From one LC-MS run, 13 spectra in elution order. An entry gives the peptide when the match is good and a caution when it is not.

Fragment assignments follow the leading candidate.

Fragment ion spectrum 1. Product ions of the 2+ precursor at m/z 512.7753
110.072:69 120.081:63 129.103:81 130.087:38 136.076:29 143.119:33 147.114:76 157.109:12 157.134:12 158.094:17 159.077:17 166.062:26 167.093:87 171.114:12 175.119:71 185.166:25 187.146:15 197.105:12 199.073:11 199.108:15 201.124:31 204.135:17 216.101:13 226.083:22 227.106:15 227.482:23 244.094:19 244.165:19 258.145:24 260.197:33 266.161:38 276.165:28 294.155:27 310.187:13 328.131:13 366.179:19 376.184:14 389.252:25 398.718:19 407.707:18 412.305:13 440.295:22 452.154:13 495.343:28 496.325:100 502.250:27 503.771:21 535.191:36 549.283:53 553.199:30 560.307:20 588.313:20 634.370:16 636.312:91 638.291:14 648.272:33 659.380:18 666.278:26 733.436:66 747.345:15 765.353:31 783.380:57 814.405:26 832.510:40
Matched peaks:
| m/z | ion |
|---|---|
| 110.072 | Imm-H |
| 129.103 | y1-H2O |
| 130.087 | y1-NH3 |
| 147.114 | y1 |
| 201.124 | a2 |
| 204.135 | y2 |
| 366.179 | b3 |
| 376.184 | y3 |
| 398.718 | y7^2 |
| 503.771 | precursor-H2O^2 |
| 560.307 | y5 |
| 659.380 | y6 |
Rank 1: DLHVAID[Carbamidomethyl]GK
Confidence in the match: fair, 75%
Close rivals: something unlisted (speculative, 25%)

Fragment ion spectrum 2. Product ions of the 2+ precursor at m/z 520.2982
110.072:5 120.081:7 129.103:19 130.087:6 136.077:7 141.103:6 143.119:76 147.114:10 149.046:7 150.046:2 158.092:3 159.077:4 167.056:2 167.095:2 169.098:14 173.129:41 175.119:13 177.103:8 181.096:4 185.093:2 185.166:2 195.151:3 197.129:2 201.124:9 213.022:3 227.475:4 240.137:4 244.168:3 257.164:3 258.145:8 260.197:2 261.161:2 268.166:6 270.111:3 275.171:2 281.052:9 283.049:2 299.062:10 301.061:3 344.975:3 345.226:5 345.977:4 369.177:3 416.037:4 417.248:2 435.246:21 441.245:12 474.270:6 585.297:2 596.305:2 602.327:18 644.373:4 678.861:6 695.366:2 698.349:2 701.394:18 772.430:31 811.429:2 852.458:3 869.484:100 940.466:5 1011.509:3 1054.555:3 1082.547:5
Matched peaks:
| m/z | ion |
|---|---|
| 141.103 | int PA-CO |
| 143.119 | a1 |
| 158.092 | y1-NH3 |
| 169.098 | int PA |
| 175.119 | y1 |
| 257.164 | y2-NH3 |
| 268.166 | b2 |
| 345.226 | y3 |
| 435.246 | y8^2 |
| 474.270 | y4 |
| 585.297 | y5-NH3 |
| 596.305 | int PAVQEA |
| 602.327 | y5 |
| 695.366 | b6 |
| 701.394 | y6 |
| 772.430 | y7 |
| 852.458 | y8-NH3 |
| 869.484 | y8 |
Rank 1: [Carbamidomethyl]-IPAVQEAVR
Confidence in the match: good, 85%
Close rivals: something unlisted (speculative, 15%)
Modifications: carbamidomethylation on the N-terminus | Precursor error: -0.3 ppm | Explained intensity: 56%

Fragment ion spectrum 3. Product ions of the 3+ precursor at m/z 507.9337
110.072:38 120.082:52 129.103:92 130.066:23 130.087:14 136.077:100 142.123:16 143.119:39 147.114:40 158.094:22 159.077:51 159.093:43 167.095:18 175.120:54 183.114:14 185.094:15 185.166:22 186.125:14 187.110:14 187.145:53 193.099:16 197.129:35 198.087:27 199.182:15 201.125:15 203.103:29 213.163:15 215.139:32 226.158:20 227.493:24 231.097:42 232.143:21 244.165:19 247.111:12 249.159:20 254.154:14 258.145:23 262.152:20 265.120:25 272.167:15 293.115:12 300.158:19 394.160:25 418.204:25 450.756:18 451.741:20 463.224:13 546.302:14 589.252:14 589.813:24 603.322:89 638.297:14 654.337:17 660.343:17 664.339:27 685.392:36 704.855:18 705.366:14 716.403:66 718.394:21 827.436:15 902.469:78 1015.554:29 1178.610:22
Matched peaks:
| m/z | ion |
|---|---|
| 136.077 | Imm-Y |
| 158.094 | y1-NH3 |
| 175.120 | y1 |
| 187.145 | a2 |
| 197.129 | b2-H2O |
| 215.139 | b2 |
| 232.143 | y2 |
| 394.160 | int TEY |
| 418.204 | y4 |
| 451.741 | y8^2 |
| 546.302 | y5 |
| 589.813 | y10^2 |
| 603.322 | y6 |
| 654.337 | y11^2 |
| 704.855 | y12^2 |
| 716.403 | y7 |
| 902.469 | y8 |
| 1015.554 | y9 |
| 1178.610 | y10 |
Rank 1: ITEYIE[Carbamidomethyl]IGKGEGR
Confidence in the match: fair, 75%
Close rivals: something unlisted (speculative, 25%)

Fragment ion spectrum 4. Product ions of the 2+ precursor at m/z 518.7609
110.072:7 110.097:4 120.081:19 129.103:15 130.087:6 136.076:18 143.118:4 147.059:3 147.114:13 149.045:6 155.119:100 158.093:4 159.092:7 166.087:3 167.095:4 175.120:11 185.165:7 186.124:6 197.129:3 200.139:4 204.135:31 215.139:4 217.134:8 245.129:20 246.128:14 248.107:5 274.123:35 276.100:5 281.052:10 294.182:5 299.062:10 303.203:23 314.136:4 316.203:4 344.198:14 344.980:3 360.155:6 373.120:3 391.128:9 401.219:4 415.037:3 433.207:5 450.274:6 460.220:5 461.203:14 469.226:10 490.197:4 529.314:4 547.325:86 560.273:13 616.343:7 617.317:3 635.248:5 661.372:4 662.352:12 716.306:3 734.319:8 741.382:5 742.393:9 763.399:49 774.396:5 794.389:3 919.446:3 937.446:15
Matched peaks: no assignments
Rank 1: not identified

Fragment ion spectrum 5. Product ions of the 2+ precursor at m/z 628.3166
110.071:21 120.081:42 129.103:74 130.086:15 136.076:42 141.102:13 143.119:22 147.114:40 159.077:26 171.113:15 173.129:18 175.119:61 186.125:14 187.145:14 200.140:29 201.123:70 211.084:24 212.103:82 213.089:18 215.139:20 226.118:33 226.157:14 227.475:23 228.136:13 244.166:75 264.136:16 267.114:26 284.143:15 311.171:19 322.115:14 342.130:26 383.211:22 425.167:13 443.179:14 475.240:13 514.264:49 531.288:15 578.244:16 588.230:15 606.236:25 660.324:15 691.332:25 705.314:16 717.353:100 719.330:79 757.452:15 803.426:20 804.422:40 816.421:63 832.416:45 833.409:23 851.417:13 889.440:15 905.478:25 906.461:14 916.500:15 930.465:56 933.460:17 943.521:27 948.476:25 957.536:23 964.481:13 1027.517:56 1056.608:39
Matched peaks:
| m/z | ion |
|---|---|
| 175.119 | y1 |
| 201.123 | a2 |
| 311.171 | int PNV |
| 514.264 | y9^2 |
| 531.288 | y4 |
| 717.353 | y6 |
| 816.421 | y7 |
| 930.465 | y8 |
| 1027.517 | y9 |
Rank 1: DIPNVGED[Carbamidomethyl]ALR
Confidence in the match: fair, 70%
Close rivals: something unlisted (speculative, 30%)

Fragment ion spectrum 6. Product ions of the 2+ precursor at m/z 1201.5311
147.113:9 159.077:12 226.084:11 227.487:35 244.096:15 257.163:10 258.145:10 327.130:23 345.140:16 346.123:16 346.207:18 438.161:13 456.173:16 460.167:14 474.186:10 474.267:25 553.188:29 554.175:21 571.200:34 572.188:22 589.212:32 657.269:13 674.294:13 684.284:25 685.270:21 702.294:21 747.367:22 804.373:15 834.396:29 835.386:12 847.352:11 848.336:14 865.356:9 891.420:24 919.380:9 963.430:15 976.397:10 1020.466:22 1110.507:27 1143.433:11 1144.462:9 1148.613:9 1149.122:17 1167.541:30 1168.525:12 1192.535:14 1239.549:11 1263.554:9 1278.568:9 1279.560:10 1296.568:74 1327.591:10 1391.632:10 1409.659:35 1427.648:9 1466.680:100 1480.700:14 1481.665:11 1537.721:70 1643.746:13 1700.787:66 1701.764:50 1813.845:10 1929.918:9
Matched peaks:
| m/z | ion |
|---|---|
| 147.113 | y1 |
| 226.084 | b2-H2O |
| 244.096 | b2 |
| 257.163 | y2-H2O |
| 258.145 | y2-NH3 |
| 327.130 | b3-H2O |
| 345.140 | b3 |
| 346.123 | int TED |
| 346.207 | y3 |
| 456.173 | b4-H2O |
| 460.167 | int NTED |
| 474.186 | b4 |
| 474.267 | y4 |
| 571.200 | b5-H2O |
| 572.188 | b5-NH3 |
| 589.212 | b5 |
| 684.284 | b6-H2O |
| 685.270 | b6-NH3 |
| 702.294 | b6 |
| 747.367 | y6 |
| 804.373 | y7 |
| 847.352 | b7-H2O |
| 848.336 | b7-NH3 |
| 865.356 | b7 |
| 891.420 | y8 |
| 919.380 | b8-NH3 |
| 976.397 | b9-NH3 |
| 1020.466 | y9 |
| 1167.541 | y10 |
| 1192.535 | precursor-H2O^2 |
| 1278.568 | y11-H2O |
| 1279.560 | y11-NH3 |
| 1296.568 | y11 |
| 1391.632 | y12-H2O |
| 1409.659 | y12 |
| 1466.680 | y13 |
| 1537.721 | y14 |
| 1700.787 | y15 |
| 1813.845 | y16 |
Rank 1: ENTEDIYAGIEFESGSE[Carbamidomethyl]QAQK
Confidence in the match: tentative, 50%
Close rivals: ENTEDIYAGIE[Carbamidomethyl]FESGSEQAQK (speculative, 10%); ENTEDIYAGIEFE[Carbamidomethyl]SGSEQAQK (speculative, 10%); something unlisted (speculative, 30%)
The peaks do not settle the modification site.

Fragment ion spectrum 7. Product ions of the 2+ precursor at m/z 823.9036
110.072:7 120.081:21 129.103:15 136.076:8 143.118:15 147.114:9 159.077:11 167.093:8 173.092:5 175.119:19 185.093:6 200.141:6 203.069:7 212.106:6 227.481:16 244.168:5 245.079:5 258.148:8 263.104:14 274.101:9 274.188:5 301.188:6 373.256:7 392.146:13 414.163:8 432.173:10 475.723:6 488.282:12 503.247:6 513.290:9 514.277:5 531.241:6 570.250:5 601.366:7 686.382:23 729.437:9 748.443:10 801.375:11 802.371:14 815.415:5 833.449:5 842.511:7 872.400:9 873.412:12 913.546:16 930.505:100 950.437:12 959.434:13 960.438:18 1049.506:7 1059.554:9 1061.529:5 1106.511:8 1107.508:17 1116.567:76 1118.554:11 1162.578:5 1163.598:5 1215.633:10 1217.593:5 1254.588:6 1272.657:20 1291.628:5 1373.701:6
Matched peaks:
| m/z | ion |
|---|---|
| 120.081 | Imm-F |
| 159.077 | int TG |
| 173.092 | int AT |
| 175.119 | y1 |
| 203.069 | b2 |
| 274.101 | b3 |
| 274.188 | y2 |
| 373.256 | y3 |
| 414.163 | b5-H2O |
| 432.173 | b5 |
| 488.282 | y4 |
| 503.247 | a6 |
| 531.241 | b6 |
| 570.250 | b7-H2O |
| 686.382 | y6 |
| 833.449 | y7 |
| 930.505 | y8 |
| 1059.554 | y9 |
| 1116.567 | y10 |
| 1215.633 | y11 |
| 1272.657 | y12 |
| 1373.701 | y13 |
Rank 1: SDATGVGQ[Deamidated]PFPTDVVR
Confidence in the match: firm, 99%
Modifications: deamidation on Q8 | Precursor error: -1.3 ppm | Explained intensity: 50%

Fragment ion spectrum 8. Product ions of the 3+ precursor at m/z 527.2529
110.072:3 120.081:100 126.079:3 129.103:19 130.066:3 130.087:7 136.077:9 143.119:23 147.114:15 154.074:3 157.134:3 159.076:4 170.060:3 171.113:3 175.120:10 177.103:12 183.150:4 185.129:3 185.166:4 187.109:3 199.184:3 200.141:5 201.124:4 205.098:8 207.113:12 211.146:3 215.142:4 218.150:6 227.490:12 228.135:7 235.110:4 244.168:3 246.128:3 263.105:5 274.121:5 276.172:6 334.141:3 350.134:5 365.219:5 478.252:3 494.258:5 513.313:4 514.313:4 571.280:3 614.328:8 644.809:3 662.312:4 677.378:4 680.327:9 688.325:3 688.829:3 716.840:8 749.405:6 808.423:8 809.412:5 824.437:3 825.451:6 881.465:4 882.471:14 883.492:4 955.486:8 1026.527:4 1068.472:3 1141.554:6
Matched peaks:
| m/z | ion |
|---|---|
| 120.081 | Imm-F |
| 129.103 | y1-H2O |
| 130.087 | y1-NH3 |
| 147.114 | y1 |
| 177.103 | a2 |
| 200.141 | y2-H2O |
| 201.124 | y2-NH3 |
| 205.098 | b2 |
| 207.113 | int SF-CO |
| 218.150 | y2 |
| 235.110 | int SF |
| 263.105 | int FD |
| 274.121 | b3-H2O |
| 276.172 | int FK |
| 334.141 | int FDA |
| 350.134 | int SFD |
| 365.219 | y3 |
| 478.252 | y7^2 |
| 494.258 | y4 |
| 571.280 | y9^2 |
| 644.809 | y10^2 |
| 662.312 | y5-H2O |
| 680.327 | y5 |
| 688.325 | y11^2 |
| 688.829 | y11^2 iso1 |
| 716.840 | y12^2 |
| 808.423 | y6 |
| 955.486 | y7 |
| 1026.527 | y8 |
| 1068.472 | b9-H2O |
| 1141.554 | y9 |
Rank 1: FGSFDAFKE[Carbamidomethyl]EFAK
Confidence in the match: fair, 80%
Close rivals: FGSFDAFKEE[Carbamidomethyl]FAK (speculative, 5%)
The peaks do not settle the modification site.

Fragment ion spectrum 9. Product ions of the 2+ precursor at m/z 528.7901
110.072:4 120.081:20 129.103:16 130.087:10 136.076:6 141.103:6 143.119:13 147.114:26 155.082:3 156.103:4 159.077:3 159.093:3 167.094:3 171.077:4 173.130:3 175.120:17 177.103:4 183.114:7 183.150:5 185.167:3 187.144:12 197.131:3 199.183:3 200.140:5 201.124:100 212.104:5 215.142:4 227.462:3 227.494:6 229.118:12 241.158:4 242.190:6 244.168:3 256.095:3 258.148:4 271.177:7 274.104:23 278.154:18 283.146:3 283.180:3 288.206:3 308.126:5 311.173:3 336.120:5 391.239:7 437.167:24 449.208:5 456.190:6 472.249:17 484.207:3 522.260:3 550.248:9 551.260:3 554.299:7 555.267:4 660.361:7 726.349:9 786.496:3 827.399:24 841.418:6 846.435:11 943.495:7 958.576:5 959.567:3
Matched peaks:
| m/z | ion |
|---|---|
| 129.103 | y1-H2O |
| 130.087 | y1-NH3 |
| 147.114 | y1 |
| 159.093 | Imm-W |
| 183.150 | a2 |
| 258.148 | y2-H2O |
| 472.249 | y7^2 |
| 551.260 | b4-H2O |
| 660.361 | y5 |
| 846.435 | y6 |
| 943.495 | y7 |
Rank 1: IPWD[Carbamidomethyl]VLEK
Confidence in the match: fair, 70%
Close rivals: something unlisted (speculative, 30%)

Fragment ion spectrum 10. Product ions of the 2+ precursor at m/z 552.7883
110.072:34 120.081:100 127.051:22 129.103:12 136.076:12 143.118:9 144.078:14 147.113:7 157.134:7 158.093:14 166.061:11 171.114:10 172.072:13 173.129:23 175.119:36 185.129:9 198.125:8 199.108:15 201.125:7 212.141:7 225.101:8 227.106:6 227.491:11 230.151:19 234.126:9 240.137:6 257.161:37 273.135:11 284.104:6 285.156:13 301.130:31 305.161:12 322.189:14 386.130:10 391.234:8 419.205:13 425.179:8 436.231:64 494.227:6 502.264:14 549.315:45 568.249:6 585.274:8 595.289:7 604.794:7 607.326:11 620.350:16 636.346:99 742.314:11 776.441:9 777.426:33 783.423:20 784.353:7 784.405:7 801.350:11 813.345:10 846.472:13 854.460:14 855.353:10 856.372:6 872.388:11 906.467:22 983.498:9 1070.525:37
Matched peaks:
| m/z | ion |
|---|---|
| 120.081 | Imm-F |
| 158.093 | y1-NH3 |
| 171.114 | a2 |
| 175.119 | y1 |
| 199.108 | b2 |
| 305.161 | y2-NH3 |
| 322.189 | y2 |
| 502.264 | y8^2 |
| 607.326 | y4 |
| 777.426 | y6 |
| 906.467 | y7 |
Rank 1: TPEGLLD[Carbamidomethyl]FR
Confidence in the match: fair, 75%
Close rivals: something unlisted (speculative, 25%)

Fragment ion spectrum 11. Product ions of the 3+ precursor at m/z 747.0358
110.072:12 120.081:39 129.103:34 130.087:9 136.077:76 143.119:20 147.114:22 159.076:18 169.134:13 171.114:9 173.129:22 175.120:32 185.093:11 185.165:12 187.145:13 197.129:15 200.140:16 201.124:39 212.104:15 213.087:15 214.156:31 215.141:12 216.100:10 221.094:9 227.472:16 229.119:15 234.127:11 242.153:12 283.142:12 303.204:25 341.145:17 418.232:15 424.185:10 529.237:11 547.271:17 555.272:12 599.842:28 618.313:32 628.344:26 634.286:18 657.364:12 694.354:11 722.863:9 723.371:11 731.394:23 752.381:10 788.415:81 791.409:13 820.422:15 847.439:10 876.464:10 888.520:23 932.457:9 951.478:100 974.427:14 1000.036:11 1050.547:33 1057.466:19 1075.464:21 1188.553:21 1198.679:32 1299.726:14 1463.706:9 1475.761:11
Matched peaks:
| m/z | ion |
|---|---|
| 120.081 | Imm-F |
| 129.103 | y1-H2O |
| 130.087 | y1-NH3 |
| 136.077 | Imm-Y |
| 143.119 | int GL-CO |
| 147.114 | y1 |
| 171.114 | int GL |
| 187.145 | int TL-CO |
| 197.129 | int TL-H2O |
| 200.140 | b2 |
| 212.104 | int PGG |
| 215.141 | int TL |
| 221.094 | int YG |
| 303.204 | y3 |
| 341.145 | int PGGE |
| 418.232 | y4 |
| 529.237 | b11-H2O^2 |
| 547.271 | y5 |
| 618.313 | y6 |
| 634.286 | b6 |
| 731.394 | y7 |
| 788.415 | y8 |
| 951.478 | y9 |
| 974.427 | b10 |
| 1050.547 | y10 |
| 1057.466 | b11-H2O |
| 1075.464 | b11 |
| 1188.553 | b12 |
Rank 1: AKN[Deamidated]GDFPGGETLVYGLAEDGVK via the M+1 peak
Confidence in the match: good, 90%
Modifications: deamidation on N3 | Explained intensity: 56%

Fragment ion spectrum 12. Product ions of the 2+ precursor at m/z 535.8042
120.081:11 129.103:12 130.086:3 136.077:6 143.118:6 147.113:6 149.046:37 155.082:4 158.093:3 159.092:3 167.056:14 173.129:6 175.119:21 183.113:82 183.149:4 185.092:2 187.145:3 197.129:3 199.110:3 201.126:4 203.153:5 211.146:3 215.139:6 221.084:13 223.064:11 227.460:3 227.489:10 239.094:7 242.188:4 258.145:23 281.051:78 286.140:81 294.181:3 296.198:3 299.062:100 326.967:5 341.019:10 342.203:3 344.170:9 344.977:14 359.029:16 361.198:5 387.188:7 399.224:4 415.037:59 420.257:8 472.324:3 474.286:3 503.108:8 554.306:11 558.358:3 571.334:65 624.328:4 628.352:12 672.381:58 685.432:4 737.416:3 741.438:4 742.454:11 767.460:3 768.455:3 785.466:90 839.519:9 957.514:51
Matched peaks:
| m/z | ion |
|---|---|
| 158.093 | y1-NH3 |
| 159.092 | Imm-W |
| 175.119 | y1 |
| 183.149 | int PI-CO |
| 187.145 | int IT-CO |
| 197.129 | int IT-H2O |
| 199.110 | int TP |
| 211.146 | int PI |
| 215.139 | int IT |
| 258.145 | a2 |
| 286.140 | b2 |
| 344.170 | y2-NH3 |
| 361.198 | y2 |
| 387.188 | int D[Carbamidomethyl]IT |
| 399.224 | b3 |
| 474.286 | y3 |
| 554.306 | y4-NH3 |
| 571.334 | y4 |
| 672.381 | y5 |
| 767.460 | y6-H2O |
| 785.466 | y6 |
| 957.514 | y7 |
Rank 1: LD[Carbamidomethyl]ITPIWR
Confidence in the match: good, 90%
Modifications: carbamidomethylation on D2 | Precursor error: +1.7 ppm | Explained intensity: 43%

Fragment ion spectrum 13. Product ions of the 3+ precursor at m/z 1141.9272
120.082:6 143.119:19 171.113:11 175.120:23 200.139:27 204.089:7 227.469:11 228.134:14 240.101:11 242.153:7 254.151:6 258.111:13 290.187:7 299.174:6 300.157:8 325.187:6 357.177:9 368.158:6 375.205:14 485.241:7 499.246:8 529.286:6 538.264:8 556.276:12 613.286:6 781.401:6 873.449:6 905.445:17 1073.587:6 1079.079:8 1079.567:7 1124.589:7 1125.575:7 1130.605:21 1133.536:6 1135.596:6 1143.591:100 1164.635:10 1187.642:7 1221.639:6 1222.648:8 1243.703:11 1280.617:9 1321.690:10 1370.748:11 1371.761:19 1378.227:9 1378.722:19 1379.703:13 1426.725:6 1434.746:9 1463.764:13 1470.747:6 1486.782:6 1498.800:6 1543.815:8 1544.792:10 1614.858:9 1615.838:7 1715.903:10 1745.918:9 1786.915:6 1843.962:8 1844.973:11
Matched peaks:
| m/z | ion |
|---|---|
| 175.120 | y1 |
| 368.158 | b4-H2O |
| 375.205 | b7^2 |
| 499.246 | b5 |
| 1135.596 | precursor-NH3^3 |
| 1321.690 | b26-NH3^2 |
| 1370.748 | y14 |
| 1371.761 | y14 iso1 |
| 1378.722 | b27^2 |
| 1426.725 | b29-H2O^2 |
| 1615.838 | b32-NH3^2 |
| 1844.973 | y18 |
Rank 1: NVDGLHLSLDLDGLDPLYTPGVGTPVPGGITYR via the M+2 peak
Confidence in the match: speculative, 35%
Close rivals: SVPEAPVGRSTLQEVVGIRSDLAVEAGAPYAER (speculative, 20%); something unlisted (tentative, 45%)
The evidence is split between these peptides.

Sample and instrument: For digestion, trypsin was used. Measured on Q Exactive HF (HCD).